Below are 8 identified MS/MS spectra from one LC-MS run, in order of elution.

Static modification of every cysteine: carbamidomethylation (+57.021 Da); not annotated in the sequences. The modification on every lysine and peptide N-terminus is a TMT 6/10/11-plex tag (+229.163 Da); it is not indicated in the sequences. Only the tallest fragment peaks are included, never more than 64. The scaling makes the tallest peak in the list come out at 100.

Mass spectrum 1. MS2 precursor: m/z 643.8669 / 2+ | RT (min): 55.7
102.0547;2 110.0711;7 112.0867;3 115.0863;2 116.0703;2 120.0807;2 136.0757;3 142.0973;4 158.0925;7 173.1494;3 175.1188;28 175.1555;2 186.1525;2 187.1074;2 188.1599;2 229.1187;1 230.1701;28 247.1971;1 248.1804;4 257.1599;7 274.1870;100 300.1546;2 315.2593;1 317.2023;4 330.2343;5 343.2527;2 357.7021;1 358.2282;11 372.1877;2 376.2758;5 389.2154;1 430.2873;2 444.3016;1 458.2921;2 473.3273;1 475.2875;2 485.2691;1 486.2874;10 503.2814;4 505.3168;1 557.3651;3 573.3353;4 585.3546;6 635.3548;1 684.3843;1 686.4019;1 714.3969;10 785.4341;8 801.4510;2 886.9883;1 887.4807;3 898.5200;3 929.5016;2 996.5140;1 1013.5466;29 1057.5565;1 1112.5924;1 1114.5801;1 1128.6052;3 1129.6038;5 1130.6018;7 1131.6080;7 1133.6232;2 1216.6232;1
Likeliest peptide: QQVEALDVR
Confidence: 99%
Backbone bonds with an ion: 8 of 8; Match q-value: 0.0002
Labelled peaks: {"imm(E)": 102.0547, "imm(R-NH3)": 112.0867, "y1-NH3": 158.0925, "y1": 175.1188, "int VE": 229.1187, "intact tag": 230.1701, "y2-NH3": 257.1599, "y2": 274.1870, "int VEA": 300.1546, "a1": 330.2343, "b1": 358.2282, "y3-NH3": 372.1877, "y3": 389.2154, "a2": 458.2921, "y4-NH3": 485.2691, "b2": 486.2874, "a3": 557.3651, "y5": 573.3353, "b3": 585.3546, "parent-NH3^2": 635.3548, "a4": 686.4019, "b4": 714.3969, "b5": 785.4341, "y7": 801.4510, "b6": 898.5200, "y8": 929.5016, "b7-NH3": 996.5140, "b7": 1013.5466}

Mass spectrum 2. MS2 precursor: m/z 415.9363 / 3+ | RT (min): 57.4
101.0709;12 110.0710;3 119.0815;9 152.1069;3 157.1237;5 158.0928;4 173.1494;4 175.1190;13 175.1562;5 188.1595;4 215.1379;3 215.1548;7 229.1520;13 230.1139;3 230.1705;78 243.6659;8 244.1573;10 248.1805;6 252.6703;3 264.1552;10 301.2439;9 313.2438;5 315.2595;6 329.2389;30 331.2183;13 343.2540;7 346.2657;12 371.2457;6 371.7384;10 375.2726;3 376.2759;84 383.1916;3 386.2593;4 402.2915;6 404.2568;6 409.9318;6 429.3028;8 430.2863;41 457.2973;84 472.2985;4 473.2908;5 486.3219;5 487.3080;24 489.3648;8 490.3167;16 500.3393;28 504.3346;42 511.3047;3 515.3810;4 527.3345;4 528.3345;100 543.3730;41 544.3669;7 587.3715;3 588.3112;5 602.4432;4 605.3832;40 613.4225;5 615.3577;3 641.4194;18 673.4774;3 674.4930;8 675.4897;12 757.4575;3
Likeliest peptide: VQALTQK
Confidence: 99%
Backbone bonds with an ion: 6 of 6; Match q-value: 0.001
Labelled peaks: {"imm(Q)": 101.0709, "int LT": 215.1379, "int TQ": 230.1139, "intact tag": 230.1705, "y2-NH3^2": 244.1573, "y2^2": 252.6703, "a1": 301.2439, "b1": 329.2389, "y1": 376.2759, "parent-H2O^3": 409.9318, "a2": 429.3028, "b2": 457.2973, "y2-H2O": 486.3219, "y2-NH3": 487.3080, "a3": 500.3393, "y2": 504.3346, "b3-NH3": 511.3047, "b3": 528.3345, "y3-H2O": 587.3715, "y3": 605.3832, "a4": 613.4225, "b4": 641.4194}

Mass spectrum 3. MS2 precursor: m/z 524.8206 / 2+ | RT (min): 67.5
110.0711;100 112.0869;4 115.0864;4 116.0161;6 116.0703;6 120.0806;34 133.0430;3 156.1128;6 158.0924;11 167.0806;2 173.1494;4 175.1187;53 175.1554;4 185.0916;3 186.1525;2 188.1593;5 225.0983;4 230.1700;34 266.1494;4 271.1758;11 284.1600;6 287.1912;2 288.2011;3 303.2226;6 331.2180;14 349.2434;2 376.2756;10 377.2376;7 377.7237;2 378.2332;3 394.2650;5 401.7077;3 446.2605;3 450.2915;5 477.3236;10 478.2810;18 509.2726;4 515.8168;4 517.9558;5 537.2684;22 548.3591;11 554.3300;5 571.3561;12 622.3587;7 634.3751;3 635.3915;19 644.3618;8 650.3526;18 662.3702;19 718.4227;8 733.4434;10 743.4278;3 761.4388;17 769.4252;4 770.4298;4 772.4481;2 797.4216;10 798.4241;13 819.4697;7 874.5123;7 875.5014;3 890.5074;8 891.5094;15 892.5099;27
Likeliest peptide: TFPSVLR
Confidence: 98%
Backbone bonds with an ion: 5 of 6; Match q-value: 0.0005
Labelled peaks: {"imm(R-NH3)": 112.0869, "imm(F)": 120.0806, "y1-NH3": 158.0924, "y1": 175.1187, "intact tag": 230.1700, "int PSV-H2O": 266.1494, "y2-NH3": 271.1758, "int PSV": 284.1600, "y2": 288.2011, "a1": 303.2226, "b1": 331.2180, "a2": 450.2915, "b2": 478.2810, "parent-H2O^2": 515.8168, "y5-NH3": 554.3300, "y5": 571.3561, "a4": 634.3751, "b4-H2O": 644.3618, "b4": 662.3702, "y6": 718.4227, "a5": 733.4434, "b5-H2O": 743.4278, "b5": 761.4388}
Probably co-isolated: FCLFHSATK/3 at m/z 523.63, with y1 376.2756, y2 477.3236, b2 537.2684, y3 548.3591, y4 635.3915, b3 650.3526, y5 772.4481, b4 797.4216

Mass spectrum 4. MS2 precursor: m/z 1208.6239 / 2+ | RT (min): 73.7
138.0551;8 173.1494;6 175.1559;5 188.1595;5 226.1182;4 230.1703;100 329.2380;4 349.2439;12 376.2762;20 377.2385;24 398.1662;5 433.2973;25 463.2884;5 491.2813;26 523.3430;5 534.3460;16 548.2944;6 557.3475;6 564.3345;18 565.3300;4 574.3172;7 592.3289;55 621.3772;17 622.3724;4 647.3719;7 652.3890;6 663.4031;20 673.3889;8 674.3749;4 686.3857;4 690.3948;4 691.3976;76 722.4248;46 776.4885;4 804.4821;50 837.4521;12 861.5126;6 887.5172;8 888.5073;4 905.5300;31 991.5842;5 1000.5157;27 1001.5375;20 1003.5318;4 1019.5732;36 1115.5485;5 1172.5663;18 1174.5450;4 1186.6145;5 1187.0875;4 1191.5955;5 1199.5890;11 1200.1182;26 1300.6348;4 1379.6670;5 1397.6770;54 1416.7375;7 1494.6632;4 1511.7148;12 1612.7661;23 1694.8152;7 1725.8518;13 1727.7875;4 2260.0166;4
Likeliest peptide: FNTVITNPQGDYDTSTGK
Confidence: 99%
Backbone bonds with an ion: 16 of 17; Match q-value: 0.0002
Labelled peaks: {"int PQ": 226.1182, "intact tag": 230.1703, "a1": 349.2439, "y1": 376.2762, "b1": 377.2385, "int PQGD": 398.1662, "y2": 433.2973, "a2": 463.2884, "b2": 491.2813, "y3": 534.3460, "a3": 564.3345, "b3-H2O": 574.3172, "b3": 592.3289, "y4": 621.3772, "a4": 663.4031, "b4-H2O": 673.3889, "b4-NH3": 674.3749, "b4": 691.3976, "y5": 722.4248, "a5": 776.4885, "b5": 804.4821, "y6": 837.4521, "b6-H2O": 887.5172, "b6-NH3": 888.5073, "b6": 905.5300, "a7": 991.5842, "y7": 1000.5157, "b7": 1019.5732, "y8": 1115.5485, "y9": 1172.5663, "parent-NH3^2": 1200.1182, "y11-H2O": 1379.6670, "y11": 1397.6770, "b11": 1416.7375, "y12": 1511.7148, "y13": 1612.7661, "b13": 1694.8152, "y14": 1725.8518}

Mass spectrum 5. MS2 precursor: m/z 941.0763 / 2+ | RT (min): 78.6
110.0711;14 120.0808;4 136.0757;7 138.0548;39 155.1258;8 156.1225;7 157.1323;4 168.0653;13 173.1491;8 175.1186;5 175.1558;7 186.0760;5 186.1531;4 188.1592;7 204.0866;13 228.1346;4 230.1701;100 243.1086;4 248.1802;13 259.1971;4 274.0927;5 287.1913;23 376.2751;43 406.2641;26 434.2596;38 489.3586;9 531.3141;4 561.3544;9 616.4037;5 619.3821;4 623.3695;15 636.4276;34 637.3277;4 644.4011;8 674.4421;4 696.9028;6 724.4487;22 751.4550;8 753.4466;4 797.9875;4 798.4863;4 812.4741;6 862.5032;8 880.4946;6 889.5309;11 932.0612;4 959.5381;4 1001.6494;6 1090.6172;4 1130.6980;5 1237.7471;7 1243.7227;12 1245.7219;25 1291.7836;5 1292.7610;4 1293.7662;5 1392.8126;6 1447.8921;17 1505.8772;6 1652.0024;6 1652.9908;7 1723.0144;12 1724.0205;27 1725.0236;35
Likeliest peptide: GFPIKEDFLK
Confidence: 99%
Backbone bonds with an ion: 9 of 9; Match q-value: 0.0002
Labelled peaks: {"imm(F)": 120.0808, "intact tag": 230.1701, "a1": 259.1971, "b1": 287.1913, "y1": 376.2751, "a2": 406.2641, "b2": 434.2596, "y2": 489.3586, "b3": 531.3141, "a4": 616.4037, "y6^2": 619.3821, "b7^2": 623.3695, "y3": 636.4276, "b4": 644.4011, "b8^2": 696.9028, "y8^2": 724.4487, "y4": 751.4550, "b9^2": 753.4466, "y9^2": 797.9875, "y9^2 M+1": 798.4863, "int PIKED": 812.4741, "y5": 880.4946, "parent-H2O^2": 932.0612, "int PIKEDF": 959.5381, "b5": 1001.6494, "b6": 1130.6980, "y6": 1237.7471, "b7": 1245.7219, "y8": 1447.8921, "b9": 1505.8772}

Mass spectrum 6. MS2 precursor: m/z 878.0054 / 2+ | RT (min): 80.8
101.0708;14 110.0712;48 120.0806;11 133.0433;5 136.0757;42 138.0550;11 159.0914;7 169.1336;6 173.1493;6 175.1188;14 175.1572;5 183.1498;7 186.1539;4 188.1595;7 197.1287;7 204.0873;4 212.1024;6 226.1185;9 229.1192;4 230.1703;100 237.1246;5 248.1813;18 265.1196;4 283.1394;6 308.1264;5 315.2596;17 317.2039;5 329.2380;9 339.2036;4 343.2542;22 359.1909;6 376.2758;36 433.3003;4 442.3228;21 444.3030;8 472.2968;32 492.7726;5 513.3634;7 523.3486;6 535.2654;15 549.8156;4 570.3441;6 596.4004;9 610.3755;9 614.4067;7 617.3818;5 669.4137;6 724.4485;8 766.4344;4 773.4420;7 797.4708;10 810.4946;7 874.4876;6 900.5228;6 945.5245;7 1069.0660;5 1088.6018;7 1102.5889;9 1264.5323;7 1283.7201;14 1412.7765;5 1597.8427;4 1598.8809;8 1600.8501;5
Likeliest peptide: IEPLQATYSFK
Confidence: 99%
Backbone bonds with an ion: 8 of 10; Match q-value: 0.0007
Labelled peaks: {"imm(Q)": 101.0708, "imm(F)": 120.0806, "imm(Y)": 136.0757, "intact tag": 230.1703, "a1": 315.2596, "int PLQ": 339.2036, "b1": 343.2542, "y1": 376.2758, "a2": 444.3030, "b2": 472.2968, "y2": 523.3486, "y3": 610.3755, "y4": 773.4420, "b5": 810.4946, "y5": 874.4876, "y6": 945.5245, "y9": 1283.7201}

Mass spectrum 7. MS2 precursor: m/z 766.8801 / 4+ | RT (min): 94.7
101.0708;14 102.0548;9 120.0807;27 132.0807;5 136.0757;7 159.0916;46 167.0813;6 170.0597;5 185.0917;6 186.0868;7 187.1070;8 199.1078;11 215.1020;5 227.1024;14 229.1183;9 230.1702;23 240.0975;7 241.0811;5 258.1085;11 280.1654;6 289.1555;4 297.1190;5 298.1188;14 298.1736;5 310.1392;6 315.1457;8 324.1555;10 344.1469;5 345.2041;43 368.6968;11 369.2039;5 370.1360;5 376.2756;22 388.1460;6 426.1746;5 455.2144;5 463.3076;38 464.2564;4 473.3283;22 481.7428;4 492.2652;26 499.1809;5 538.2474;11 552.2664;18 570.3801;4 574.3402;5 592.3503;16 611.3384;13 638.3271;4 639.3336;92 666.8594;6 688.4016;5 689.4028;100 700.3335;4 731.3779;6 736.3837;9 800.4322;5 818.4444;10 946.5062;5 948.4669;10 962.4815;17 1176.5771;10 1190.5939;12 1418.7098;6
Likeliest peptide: DFFPPEIDVEWQSNGQQEPESK
Confidence: 99%
Backbone bonds with an ion: 12 of 21; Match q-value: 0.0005
Labelled peaks: {"imm(Q)": 101.0708, "imm(E)": 102.0548, "imm(F)": 120.0807, "imm(W)": 159.0916, "int GQ": 186.0868, "int DV-CO": 187.1070, "int PE-CO": 199.1078, "int DV": 215.1020, "int PE": 227.1024, "int ID": 229.1183, "intact tag": 230.1702, "int QE-H2O": 240.0975, "int QE": 258.1085, "int WQ": 315.1457, "int PPE": 324.1555, "int DVE": 344.1469, "y4^2": 345.2041, "y1": 376.2756, "int PEID": 455.2144, "y2": 463.3076, "b2": 492.2652, "int PPEID": 552.2664, "y3-H2O": 574.3402, "y3": 592.3503, "a3": 611.3384, "b3": 639.3336, "y4": 689.4028, "b4": 736.3837, "y5-H2O": 800.4322, "y5": 818.4444, "y6": 946.5062, "b6": 962.4815, "b8": 1190.5939, "b10": 1418.7098}

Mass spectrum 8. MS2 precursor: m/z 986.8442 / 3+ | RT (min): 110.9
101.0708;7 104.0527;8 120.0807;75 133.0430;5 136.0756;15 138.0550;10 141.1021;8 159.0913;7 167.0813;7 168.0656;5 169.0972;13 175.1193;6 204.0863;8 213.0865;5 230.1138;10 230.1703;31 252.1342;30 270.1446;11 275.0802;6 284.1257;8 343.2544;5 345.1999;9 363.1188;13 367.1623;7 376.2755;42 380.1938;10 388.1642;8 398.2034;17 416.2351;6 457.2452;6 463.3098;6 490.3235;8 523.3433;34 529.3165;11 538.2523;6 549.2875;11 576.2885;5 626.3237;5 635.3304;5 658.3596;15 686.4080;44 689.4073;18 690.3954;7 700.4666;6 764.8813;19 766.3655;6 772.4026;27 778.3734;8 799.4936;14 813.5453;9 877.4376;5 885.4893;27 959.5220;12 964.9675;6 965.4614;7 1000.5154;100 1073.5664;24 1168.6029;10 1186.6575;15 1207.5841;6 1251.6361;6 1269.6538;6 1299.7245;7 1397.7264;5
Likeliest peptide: DALENIDPATQMMILNCIYFK
Confidence: 99%
Backbone bonds with an ion: 18 of 20; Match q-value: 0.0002
Labelled peaks: {"imm(Q)": 101.0708, "imm(M)": 104.0527, "imm(F)": 120.0807, "imm(C(cam))": 133.0430, "imm(Y)": 136.0756, "int PA-CO": 141.1021, "int PA": 169.0972, "int DP": 213.0865, "int TQ": 230.1138, "intact tag": 230.1703, "int PAT-H2O": 252.1342, "int PAT": 270.1446, "int NC": 275.0802, "int DPA": 284.1257, "b1": 345.1999, "y1": 376.2755, "int LNC": 388.1642, "int PATQ": 398.2034, "b2": 416.2351, "y2": 523.3433, "b3": 529.3165, "b4": 658.3596, "y3": 686.4080, "b5": 772.4026, "y4": 799.4936, "b6": 885.4893, "y5": 959.5220, "b7": 1000.5154, "y6": 1073.5664, "b9": 1168.6029, "y7": 1186.6575, "b10-H2O": 1251.6361, "b10": 1269.6538, "y8": 1299.7245, "b11": 1397.7264}

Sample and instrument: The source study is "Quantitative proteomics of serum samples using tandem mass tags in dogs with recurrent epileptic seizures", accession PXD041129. Sample organism: Canis lupus. Sample conditions: material: serum. The protein sample was treated with trypsin for digestion. The mass spectrometer used for acquisition was Q Exactive.